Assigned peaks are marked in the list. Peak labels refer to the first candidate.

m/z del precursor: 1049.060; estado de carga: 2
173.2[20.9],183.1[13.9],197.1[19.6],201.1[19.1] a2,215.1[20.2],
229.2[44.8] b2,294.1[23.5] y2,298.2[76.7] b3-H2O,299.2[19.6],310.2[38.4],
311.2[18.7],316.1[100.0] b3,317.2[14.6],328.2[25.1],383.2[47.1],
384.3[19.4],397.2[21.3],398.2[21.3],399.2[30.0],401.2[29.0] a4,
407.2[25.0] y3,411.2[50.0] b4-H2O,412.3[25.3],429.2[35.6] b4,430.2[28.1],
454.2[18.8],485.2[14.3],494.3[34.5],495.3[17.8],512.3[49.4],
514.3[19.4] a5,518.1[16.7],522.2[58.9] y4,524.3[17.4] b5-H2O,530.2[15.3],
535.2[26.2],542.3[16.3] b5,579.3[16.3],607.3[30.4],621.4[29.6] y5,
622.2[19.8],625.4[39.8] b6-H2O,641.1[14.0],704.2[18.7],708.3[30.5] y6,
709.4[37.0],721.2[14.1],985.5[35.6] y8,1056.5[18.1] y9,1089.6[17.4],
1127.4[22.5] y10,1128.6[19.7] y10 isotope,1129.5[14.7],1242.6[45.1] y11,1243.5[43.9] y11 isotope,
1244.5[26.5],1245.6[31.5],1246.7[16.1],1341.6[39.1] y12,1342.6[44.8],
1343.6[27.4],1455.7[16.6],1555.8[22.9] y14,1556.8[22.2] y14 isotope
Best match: LDSIITLVDAANYSVDLFK
Posterior probability: 99%
Modified residues: none
Chemical formula: C96H153N21O31

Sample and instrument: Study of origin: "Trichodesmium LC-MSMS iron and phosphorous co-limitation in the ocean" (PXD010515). Source species: Trichodesmium erythraeum IMS101. Experimental condition: strain: IMS101. Protein cleavage by trypsin. The spectra were recorded on Orbitrap Fusion. Expect fragment mass errors of up to 0.5 m/z.